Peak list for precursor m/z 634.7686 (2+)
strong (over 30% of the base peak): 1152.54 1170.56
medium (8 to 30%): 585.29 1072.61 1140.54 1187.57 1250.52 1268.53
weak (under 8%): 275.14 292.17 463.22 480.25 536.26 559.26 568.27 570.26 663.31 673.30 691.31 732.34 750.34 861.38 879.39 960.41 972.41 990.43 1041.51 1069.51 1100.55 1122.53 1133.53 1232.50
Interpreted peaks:
480.25	y4
292.17	b2 +ER[+6.0201]
463.22	y4-NH3
663.31	y6-H3PO4
750.34	y7-H3PO4
879.39	y8-H3PO4
1041.51	y9-H3PO4
275.14	b2-NH3
691.31	b6-H3PO4
990.43	b9-H3PO4
1268.53	precursor
Top hit: ER[+6.0201]ESS[+79.9663]NPSDR[+6.0201] [55%]; ER[+6.0201]ES[+79.9663]SNPSDR[+6.0201] [30%]
Measured neutral mass: 1267.523 Da

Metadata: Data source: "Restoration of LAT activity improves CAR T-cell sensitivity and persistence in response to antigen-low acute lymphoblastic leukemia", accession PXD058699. The sample derives from Homo sapiens. Protease for the digest: trypsin. Spectra were acquired on Q Exactive HF-X. Fragments with a clear isotope pattern were recalculated as singly charged ions.